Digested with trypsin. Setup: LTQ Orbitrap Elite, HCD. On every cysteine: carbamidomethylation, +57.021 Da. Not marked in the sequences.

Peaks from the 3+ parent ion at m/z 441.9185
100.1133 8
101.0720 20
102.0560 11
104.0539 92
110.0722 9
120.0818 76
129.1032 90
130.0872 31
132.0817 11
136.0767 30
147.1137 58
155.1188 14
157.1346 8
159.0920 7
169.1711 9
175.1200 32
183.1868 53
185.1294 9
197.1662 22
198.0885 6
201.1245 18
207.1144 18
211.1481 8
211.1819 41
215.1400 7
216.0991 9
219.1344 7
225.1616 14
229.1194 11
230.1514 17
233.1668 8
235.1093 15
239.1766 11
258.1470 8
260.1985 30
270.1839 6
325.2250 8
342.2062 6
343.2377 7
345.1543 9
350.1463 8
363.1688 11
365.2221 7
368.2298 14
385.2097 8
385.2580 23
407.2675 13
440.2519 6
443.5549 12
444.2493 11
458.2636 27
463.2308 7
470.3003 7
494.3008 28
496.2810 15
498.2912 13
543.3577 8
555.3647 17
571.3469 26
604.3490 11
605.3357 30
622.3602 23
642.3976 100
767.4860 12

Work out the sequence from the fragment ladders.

Precursor neutral mass is 1322.734 Da (m/z 441.9185, charge state 3+).

y series, read from the C-terminus, beginning at water plus a proton (19.018):
y1 147.1137: +128.0959 = K
y2 260.1985: +113.0848 = L/I
y3 407.2675: +147.0690 = F
y4 494.3008: +87.0333 = S
y5 622.3602: +128.0594 = Q
From the final y ion to the full peptide (MH+): 701.38 = residues not identified by this step

The b series goes from the N-terminus, and its starting value is a proton (1.007):
b2 230.1514: +229.1441 = a gap (could be K + T, in either order)
b3 343.2377: +113.0863 = L/I
b4 458.2636: +115.0259 = D
b5 571.3469: +113.0833 = L/I

b 571.3469 plus y 622.3602 differs from the neutral mass plus two protons by 131.04 = M

These singly charged ions give only part of the sequence: [gap 229.1441]LDLMQSFLK. I and L are not distinguished.

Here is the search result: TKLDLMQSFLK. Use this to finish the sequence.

229.1441: TK, 229.143 by calculation
The peptide's calculated mass is 1322.727 Da.

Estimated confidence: very strong
Annotation:
  147.1137 y(1)
  260.1985 y(2)
  407.2675 y(3)
  494.3008 y(4)
  622.3602 y(5)
  230.1514 b(2)
  343.2377 b(3)
  458.2636 b(4)
  571.3469 b(5)
  129.1032 y(1)-18
  130.0872 y(1)-17
  604.3490 y(5)-18
  605.3357 y(5)-17
  325.2250 b(3)-18
  440.2519 b(4)-18
  342.2062 internal-LDL
  363.1688 internal-QSF
  470.3003 internal-KLDL
  101.0720 imm(Q)
  104.0539 imm(M)
  120.0818 imm(F)